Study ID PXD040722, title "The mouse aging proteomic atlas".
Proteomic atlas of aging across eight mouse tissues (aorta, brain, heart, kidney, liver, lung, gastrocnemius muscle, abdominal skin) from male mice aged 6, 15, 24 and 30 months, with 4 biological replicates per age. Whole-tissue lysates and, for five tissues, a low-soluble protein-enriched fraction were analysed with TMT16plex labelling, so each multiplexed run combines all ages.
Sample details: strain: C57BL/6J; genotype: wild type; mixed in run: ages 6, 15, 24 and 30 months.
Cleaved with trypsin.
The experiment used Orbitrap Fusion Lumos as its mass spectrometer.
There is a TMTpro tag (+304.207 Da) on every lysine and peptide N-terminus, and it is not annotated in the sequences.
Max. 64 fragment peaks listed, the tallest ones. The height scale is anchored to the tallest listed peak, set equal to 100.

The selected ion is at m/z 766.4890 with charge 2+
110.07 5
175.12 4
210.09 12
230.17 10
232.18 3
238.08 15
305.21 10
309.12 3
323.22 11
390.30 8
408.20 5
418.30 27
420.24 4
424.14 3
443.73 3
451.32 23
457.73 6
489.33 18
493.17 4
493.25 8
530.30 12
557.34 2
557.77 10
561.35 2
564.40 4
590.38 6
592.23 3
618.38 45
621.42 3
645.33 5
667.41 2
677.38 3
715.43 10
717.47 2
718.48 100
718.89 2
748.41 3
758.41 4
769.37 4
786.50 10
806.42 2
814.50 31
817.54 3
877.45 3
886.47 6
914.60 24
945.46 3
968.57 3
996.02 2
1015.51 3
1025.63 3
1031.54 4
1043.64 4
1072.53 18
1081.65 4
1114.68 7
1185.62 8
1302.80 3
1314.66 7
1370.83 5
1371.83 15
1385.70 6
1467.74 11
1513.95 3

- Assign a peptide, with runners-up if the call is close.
  LAEPVPGIK
Conf.: 0.99
Not ruled out: -

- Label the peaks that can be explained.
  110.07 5 none
175.12 4 none
210.09 12 none
230.17 10 none
232.18 3 none
238.08 15 none
305.21 10 whole tag
309.12 3 none
323.22 11 none
390.30 8 a1
408.20 5 none
418.30 27 b1
420.24 4 none
424.14 3 none
443.73 3 none
451.32 23 y1
457.73 6 none
489.33 18 b2
493.17 4 none
493.25 8 none
530.30 12 none
557.34 2 none
557.77 10 none
561.35 2 none
564.40 4 y2
590.38 6 a3
592.23 3 none
618.38 45 b3
621.42 3 y3
645.33 5 none
667.41 2 none
677.38 3 none
715.43 10 b4
717.47 2 none
718.48 100 y4
718.89 2 none
748.41 3 none
758.41 4 none
769.37 4 none
786.50 10 a5
806.42 2 none
814.50 31 b5
817.54 3 y5
877.45 3 none
886.47 6 none
914.60 24 y6
945.46 3 none
968.57 3 b7
996.02 2 none
1015.51 3 none
1025.63 3 y7-H2O
1031.54 4 none
1043.64 4 y7
1072.53 18 none
1081.65 4 b8
1114.68 7 y8
1185.62 8 none
1302.80 3 none
1314.66 7 none
1370.83 5 none
1371.83 15 none
1385.70 6 none
1467.74 11 none
1513.95 3 none

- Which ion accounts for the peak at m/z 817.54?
  m/z 817.54 = y5; the last 5 residues (VPGIK), charge 1+.

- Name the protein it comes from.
  Ubiquitin-conjugating enzyme E2 N (Ube2n, P61089), residues 16 to 24.